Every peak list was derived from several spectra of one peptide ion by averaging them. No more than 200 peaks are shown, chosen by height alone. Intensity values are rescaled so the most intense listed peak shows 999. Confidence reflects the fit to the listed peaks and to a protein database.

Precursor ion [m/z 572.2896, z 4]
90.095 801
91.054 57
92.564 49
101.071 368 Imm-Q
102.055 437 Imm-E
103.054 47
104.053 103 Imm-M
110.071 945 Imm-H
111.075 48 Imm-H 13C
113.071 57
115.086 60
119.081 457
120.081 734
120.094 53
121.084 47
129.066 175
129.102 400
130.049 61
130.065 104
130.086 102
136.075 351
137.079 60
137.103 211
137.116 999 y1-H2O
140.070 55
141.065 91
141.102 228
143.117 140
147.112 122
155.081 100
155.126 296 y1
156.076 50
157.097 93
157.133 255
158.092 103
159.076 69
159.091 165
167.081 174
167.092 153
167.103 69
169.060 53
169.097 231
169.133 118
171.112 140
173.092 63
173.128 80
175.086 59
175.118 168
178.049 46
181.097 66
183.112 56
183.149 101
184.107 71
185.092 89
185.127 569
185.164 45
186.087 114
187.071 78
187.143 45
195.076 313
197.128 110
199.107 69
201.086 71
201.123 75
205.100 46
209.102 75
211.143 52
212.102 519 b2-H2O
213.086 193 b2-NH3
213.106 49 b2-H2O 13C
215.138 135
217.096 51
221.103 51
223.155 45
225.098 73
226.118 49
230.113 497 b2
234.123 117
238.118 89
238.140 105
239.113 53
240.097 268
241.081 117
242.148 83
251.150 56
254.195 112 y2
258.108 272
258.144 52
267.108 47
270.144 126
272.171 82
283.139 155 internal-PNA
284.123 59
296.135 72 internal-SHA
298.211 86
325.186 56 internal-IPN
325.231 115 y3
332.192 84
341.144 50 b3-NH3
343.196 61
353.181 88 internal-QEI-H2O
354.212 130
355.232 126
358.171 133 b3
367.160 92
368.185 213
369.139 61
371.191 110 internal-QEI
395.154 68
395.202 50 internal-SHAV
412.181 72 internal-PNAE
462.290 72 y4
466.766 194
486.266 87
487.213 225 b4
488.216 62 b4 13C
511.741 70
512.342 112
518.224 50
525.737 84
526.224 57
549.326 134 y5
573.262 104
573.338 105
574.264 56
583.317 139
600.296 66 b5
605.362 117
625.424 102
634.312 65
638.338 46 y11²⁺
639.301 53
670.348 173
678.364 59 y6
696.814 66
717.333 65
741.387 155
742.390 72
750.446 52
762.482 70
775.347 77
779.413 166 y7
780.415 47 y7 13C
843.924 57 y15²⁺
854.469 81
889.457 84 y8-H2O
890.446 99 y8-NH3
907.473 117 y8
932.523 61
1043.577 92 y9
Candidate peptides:
#1 TQQEIPNAETMK(+8.01)QTESHAVK(+8.01), probability 99%
Monoisotopic mass: 2285.1293 Da; Explained intensity: 33%; Protein: Uridine phosphorylase (udp, P12758); Position in protein: 224-243

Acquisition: The sample was taken from Escherichia coli. For these spectra the fragmentation method was HCD.